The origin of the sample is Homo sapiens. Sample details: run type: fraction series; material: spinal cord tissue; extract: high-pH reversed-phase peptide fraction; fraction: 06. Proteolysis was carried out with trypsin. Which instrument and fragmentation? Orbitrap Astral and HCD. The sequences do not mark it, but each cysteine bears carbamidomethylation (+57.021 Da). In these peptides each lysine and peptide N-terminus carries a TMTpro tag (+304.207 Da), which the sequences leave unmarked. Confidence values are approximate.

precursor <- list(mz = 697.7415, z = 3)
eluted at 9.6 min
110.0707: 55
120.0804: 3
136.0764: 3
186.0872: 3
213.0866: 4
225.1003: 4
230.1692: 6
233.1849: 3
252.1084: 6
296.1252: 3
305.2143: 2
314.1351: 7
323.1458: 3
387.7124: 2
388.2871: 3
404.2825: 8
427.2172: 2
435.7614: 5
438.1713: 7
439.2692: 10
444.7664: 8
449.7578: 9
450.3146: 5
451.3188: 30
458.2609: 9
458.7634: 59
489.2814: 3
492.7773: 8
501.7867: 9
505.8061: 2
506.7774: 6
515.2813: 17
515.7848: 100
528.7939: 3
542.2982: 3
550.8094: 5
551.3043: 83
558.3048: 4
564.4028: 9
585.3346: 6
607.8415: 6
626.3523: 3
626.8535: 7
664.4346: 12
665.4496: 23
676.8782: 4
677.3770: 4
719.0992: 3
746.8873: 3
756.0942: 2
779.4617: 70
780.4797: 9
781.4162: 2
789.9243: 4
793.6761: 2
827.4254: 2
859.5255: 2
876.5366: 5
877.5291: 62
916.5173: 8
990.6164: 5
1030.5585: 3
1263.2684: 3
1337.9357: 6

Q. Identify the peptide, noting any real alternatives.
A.
1. VFLDHNALPDTLK (99%)

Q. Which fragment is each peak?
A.
immonium H	110.0707
immonium F	120.0804
internal-NA	186.0872
internal-PD	213.0866
internal-HN	252.1084
internal-PDT-H2O	296.1252
intact tag	305.2143
internal-PDT	314.1351
internal-HNA	323.1458
b1	404.2825
internal-LPDT	427.2172
internal-DHNA	438.1713
y5^2+	439.2692
b5-H2O^2+	449.7578
y1	451.3188
b5^2+	458.7634
b6-H2O^2+	506.7774
b6^2+	515.7848
b7-H2O^2+	542.2982
b7^2+	551.3043
y2	564.4028
b8^2+	607.8415
b3	664.4346
y3	665.4496
b4	779.4617
y4	780.4797
y5-H2O	859.5255
y5	877.5291
b5	916.5173
y6	990.6164
b6	1030.5585

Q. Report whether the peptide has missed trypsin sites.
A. The peptide contains none.

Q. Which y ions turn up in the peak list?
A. y1, y2, y3, y4, y5 and y6.

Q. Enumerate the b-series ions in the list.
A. b1, b3, b4, b5, b6, b7 and b8.